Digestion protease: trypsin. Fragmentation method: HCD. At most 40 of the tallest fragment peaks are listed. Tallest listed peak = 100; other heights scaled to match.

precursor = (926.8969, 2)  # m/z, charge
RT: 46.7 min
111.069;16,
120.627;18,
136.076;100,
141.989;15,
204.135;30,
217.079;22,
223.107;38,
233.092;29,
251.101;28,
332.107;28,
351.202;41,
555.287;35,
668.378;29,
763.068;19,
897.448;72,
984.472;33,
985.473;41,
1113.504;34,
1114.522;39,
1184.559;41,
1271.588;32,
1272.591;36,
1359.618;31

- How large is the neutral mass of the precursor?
  1851.779 Da; that is (m/z − 1.00728) times 2.

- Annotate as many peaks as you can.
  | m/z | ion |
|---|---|
| 204.135 | y2 +GK |
| 351.202 | y3 +F |
| 555.287 | y5 +GF |
| 668.378 | y6 +L |
| 897.448 | y9 +GGD |
| 984.472 | y10 +S |
| 1113.504 | y11 +E |
| 1184.559 | y12 +A |
| 1271.588 | y13 +S |
| 251.101 | b2 +YS |
| 233.092 | b2-H2O |
| 223.107 | a2 |
| 217.079 | internal SE |
| 332.107 | internal SED |
| 136.076 | immonium Y |
| 1272.591 | y13 isotope |

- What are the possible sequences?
  YSEDSSAESGGDLGFFGK, probability 0.99

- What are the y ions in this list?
  y2, y3, y5, y6, y9, y10, y11, y12 and y13.